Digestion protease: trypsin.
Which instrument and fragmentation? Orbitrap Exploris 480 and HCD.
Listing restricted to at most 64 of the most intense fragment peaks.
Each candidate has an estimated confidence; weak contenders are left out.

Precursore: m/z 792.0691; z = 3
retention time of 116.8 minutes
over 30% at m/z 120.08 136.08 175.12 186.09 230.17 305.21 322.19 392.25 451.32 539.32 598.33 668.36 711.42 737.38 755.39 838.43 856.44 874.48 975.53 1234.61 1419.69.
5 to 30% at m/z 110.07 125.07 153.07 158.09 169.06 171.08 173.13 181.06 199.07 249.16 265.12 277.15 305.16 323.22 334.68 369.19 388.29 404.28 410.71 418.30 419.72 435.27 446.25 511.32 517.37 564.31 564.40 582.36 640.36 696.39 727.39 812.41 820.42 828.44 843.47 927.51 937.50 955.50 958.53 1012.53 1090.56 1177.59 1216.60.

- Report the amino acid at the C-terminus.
  R, arginine.

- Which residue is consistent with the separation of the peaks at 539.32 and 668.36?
  The gap comes to 129.04. The residue that fits is glutamate (E), residue mass 129.04.

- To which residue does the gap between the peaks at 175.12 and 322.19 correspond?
  The step is 147.07; phenylalanine (F) has residue mass 147.07 and matches it.

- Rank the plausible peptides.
  [+304.2071]-SFESTVGQGSDTYIYIFR (0.99)

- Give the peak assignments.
  175.12 = y(1) +R; 322.19 = y(2) +F; 435.27 = y(3) +I; 598.33 = y(4) +Y; 711.42 = y(5) +I; 874.48 = y(6) +Y; 975.53 = y(7) +T; 1090.56 = y(8) +D; 1177.59 = y(9) +S; 1234.61 = y(10) +G; 1419.69 = y(12) +GQ; 392.25 = b(1) +[+304.2071]-S; 539.32 = b(2) +F; 668.36 = b(3) +E; 755.39 = b(4) +S; 856.44 = b(5) +T; 955.50 = b(6) +V; 1012.53 = b(7) +G; 158.09 = y(1)-NH3; 305.16 = y(2)-NH3; 1216.60 = y(10)-H2O; 737.38 = b(4)-H2O; 838.43 = b(5)-H2O; 937.50 = b(6)-H2O; 511.32 = a(2); 640.36 = a(3); 727.39 = a(4); 828.44 = a(5); 927.51 = a(6); 186.09 = internal GQ; 249.16 = internal YI-CO; 265.12 = internal TY; 277.15 = internal YI; 120.08 = Imm-F; 136.08 = Imm-Y; 305.21 = intact tag